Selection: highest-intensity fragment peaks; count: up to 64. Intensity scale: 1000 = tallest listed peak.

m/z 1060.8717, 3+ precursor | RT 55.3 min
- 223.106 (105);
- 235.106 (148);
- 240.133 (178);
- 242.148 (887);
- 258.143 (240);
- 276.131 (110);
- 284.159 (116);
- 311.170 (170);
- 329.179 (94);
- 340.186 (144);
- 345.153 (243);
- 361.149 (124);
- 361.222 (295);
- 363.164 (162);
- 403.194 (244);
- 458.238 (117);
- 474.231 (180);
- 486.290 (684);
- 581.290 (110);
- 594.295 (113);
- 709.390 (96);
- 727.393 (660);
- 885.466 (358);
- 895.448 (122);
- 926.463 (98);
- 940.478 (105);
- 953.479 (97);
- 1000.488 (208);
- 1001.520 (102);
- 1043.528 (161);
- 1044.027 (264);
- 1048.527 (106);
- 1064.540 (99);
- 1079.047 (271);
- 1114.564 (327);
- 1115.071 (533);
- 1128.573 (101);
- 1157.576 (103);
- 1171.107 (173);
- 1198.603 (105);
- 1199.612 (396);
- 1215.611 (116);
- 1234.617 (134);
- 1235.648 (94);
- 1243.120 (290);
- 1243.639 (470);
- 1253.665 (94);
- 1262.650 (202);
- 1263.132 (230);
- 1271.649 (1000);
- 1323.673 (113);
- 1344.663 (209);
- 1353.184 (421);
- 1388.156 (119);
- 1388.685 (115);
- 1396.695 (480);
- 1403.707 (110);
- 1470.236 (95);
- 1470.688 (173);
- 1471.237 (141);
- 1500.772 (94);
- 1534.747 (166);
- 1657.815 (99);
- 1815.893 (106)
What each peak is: 486.290 -> y4; 727.393 -> y7 +PGS; 885.466 -> y9 +AS; 1000.488 -> y10 +D; 1128.573 -> y11 +K; 1215.611 -> y12 +S; 926.463 -> y17²⁺; 1043.528 -> y19²⁺ +SF; 1079.047 -> y20²⁺ +A; 1114.564 -> y21²⁺ +A; 1171.107 -> y22²⁺ +L; 1199.612 -> y23²⁺ +G; 1243.120 -> y24²⁺ +S; 1271.649 -> y25²⁺ +G; 1353.184 -> y26²⁺ +Y; 1470.236 -> y28²⁺ +FS; 242.148 -> b3 +IGA; 953.479 -> b10; 1396.695 -> b28²⁺; 258.143 -> y2-H2O; 709.390 -> y7-H2O; 1198.603 -> y12-NH3; 1234.617 -> y24-NH3²⁺; 1262.650 -> y25-H2O²⁺; 1263.132 -> y25-NH3²⁺; 1344.663 -> y26-NH3²⁺; 458.238 -> b5-H2O; 1388.156 -> b28-NH3²⁺; 235.106 -> FS internal; 276.131 -> GAF internal; 329.179 -> SGLA internal; 340.186 -> PLE internal; 363.164 -> GAFS internal; 581.290 -> PGSPLE internal; 1044.027 -> y19²⁺ 13C; 1115.071 -> y21²⁺ 13C
Proposed peptides: {"IGAFSYGSGLAASFFSFRVSKDASPGSPLEK": "99%"}
Modified residues: none
Theoretical neutral mass: 3179.5928 Da
Precursor error: +0.2 ppm
Matched intensity: 70%
Bonds covered: 17 of 30
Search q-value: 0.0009

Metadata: Recorded for this sample: material: liver. Proteins were subjected to digestion with trypsin. Fragmentation method: HCD.